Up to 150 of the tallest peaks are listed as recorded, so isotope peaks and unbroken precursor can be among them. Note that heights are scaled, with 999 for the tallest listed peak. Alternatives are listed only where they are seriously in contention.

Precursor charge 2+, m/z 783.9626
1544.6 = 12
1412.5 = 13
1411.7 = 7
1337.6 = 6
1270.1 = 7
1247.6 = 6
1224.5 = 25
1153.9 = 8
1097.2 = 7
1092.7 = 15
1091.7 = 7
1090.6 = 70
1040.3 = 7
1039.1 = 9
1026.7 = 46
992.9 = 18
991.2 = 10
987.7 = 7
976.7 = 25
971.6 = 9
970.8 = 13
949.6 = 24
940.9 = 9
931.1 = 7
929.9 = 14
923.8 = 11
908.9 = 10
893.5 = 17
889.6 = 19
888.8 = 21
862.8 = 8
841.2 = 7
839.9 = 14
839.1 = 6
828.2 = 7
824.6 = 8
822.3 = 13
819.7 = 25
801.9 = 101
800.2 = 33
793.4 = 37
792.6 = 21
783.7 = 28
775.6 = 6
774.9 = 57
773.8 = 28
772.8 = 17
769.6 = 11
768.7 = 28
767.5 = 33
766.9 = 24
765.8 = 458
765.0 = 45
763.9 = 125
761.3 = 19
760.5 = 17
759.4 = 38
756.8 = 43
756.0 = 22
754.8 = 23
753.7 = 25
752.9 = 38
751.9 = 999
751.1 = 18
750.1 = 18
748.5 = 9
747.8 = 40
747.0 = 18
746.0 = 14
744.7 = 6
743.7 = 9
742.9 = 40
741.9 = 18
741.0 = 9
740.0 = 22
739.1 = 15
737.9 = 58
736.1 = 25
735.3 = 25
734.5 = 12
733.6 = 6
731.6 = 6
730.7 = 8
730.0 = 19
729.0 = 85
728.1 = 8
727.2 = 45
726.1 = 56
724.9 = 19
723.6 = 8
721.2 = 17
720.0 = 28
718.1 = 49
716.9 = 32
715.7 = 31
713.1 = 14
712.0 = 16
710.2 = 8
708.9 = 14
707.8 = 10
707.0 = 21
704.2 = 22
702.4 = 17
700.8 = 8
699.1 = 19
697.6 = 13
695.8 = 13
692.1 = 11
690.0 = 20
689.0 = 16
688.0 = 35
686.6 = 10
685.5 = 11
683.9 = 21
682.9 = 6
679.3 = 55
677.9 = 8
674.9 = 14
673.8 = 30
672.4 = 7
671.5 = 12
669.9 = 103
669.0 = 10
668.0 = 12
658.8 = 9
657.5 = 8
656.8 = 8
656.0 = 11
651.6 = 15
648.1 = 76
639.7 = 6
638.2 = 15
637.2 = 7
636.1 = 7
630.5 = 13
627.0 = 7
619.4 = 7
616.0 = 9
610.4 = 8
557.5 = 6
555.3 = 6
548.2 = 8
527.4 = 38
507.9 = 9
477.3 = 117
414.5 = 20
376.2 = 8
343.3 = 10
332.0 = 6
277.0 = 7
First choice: unknown
Precursor neutral mass: 1565.911 Da

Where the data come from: Sample: Saccharomyces cerevisiae. Sample details: run type: fraction series; method: TMT 2-plex, multinotch SPS-MS3, Orbitrap Fusion; fraction: super-fraction 7. Fragment m/z values are accurate only to about 0.5.